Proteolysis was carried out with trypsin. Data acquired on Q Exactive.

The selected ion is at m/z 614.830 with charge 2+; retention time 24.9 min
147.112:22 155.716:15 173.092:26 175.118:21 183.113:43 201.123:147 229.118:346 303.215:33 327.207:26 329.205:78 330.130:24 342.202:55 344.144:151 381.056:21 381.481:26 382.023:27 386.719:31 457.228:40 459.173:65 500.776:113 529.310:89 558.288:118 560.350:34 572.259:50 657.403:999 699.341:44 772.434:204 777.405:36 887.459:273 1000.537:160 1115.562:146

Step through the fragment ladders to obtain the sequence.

For the precursor at m/z 614.830 in charge state 2+, the neutral mass is 1227.645 Da.

y-ion ladder, read starting at the C-terminus, from H2O plus a proton (19.018):
y1 147.112: +128.094 = K
y2 303.215: +156.103 = R
y ion 560.350: +257.135 = possibly A + W, or E + K, or R + T
y ion 657.403: +97.053 = P
y ion 772.434: +115.031 = D
y ion 887.459: +115.025 = D
y ion 1000.537: +113.078 = L/I
y ion 1115.562: +115.025 = D
Beyond the last y ion, up to the whole peptide (MH+): 113.09 = L/I

b ions read from the N-terminal end; the starting point is a proton (1.007):
b2 229.118: +228.111 = possibly D + L/I, or E + V, or M + P
b3 342.202: +113.084 = L/I
b4 457.228: +115.026 = D
b5 572.259: +115.031 = D

That gives LDLDDP[257.135]RK; these steps do not settle the rest. Read L as L or I.

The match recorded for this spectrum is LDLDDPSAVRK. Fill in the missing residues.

SAV weighs 257.138, for the gap of 257.135.
Calculated mass 1227.646 Da; observed 1227.645 Da.

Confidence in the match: firm
Labelled peaks:
mz,ion
147.112,y1
303.215,y2
560.350,y5
657.403,y6
329.205,y6 2+
772.434,y7
386.719,y7 2+
887.459,y8
1000.537,y9
500.776,y9 2+
1115.562,y10
558.288,y10 2+
229.118,b2
342.202,b3
457.228,b4
572.259,b5
201.123,a2
344.144,DLD internal
459.173,DLDD internal